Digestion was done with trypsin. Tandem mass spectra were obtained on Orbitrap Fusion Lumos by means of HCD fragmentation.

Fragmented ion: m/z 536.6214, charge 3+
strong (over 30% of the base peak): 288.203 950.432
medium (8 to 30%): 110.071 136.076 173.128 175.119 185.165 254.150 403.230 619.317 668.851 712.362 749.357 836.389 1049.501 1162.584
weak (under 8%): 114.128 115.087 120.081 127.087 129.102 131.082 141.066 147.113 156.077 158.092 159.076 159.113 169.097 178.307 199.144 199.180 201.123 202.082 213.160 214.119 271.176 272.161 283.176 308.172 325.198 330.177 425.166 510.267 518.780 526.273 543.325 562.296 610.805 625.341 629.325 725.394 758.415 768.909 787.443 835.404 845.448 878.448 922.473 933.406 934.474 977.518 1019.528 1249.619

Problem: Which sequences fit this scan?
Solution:
- ASLVNSPARPPDDIR, probability 0.99

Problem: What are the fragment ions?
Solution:
a2 131.08
b2-H2O 141.07
y1-NH3 158.09
b2 159.08
internal PA 169.10
internal SL-CO 173.13
y1 175.12
internal LV-CO 185.17
internal SL 201.12
internal NS 202.08
internal LV 213.16
internal VN 214.12
b3-H2O 254.15
y2-NH3 271.18
b3 272.16
y2 288.20
internal PAR 325.20
y3 403.23
internal PPDD 425.17
y9-NH3^2+ 510.27
y9^2+ 518.78
y10^2+ 562.30
y11-NH3^2+ 610.81
y11^2+ 619.32
y12^2+ 668.85
y6 712.36
y13^2+ 725.39
y14^2+ 768.91
y8-NH3 922.47
y9-NH3 1019.53